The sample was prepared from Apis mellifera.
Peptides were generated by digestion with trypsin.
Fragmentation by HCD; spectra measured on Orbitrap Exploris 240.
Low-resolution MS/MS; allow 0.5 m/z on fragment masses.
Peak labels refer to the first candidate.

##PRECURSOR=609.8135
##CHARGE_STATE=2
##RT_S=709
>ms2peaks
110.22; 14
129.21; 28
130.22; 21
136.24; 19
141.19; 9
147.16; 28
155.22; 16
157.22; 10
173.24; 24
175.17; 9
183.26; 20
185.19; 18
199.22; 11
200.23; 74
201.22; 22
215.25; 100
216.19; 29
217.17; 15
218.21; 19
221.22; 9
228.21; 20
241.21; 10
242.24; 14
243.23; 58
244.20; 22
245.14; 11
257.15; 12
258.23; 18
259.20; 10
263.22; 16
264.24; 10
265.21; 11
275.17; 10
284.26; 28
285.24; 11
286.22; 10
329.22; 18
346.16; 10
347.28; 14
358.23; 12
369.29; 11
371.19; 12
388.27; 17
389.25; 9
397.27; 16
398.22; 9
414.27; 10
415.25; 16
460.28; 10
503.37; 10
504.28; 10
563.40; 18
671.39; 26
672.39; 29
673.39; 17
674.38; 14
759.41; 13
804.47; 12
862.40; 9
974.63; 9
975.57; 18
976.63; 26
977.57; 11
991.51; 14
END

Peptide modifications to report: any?
No reportable modification.

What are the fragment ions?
[(129.21, "y1-H2O"), (147.16, "y1"), (200.23, "y2-H2O"), (215.25, "a2"), (218.21, "y2"), (243.23, "b2"), (329.22, "y3-H2O"), (347.28, "y3"), (397.27, "b4-H2O"), (415.25, "b4"), (563.40, "y5"), (804.47, "y7"), (976.63, "y9"), (977.57, "y9 isotope")]

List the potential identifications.
#1 LETALQSEEAK (99%)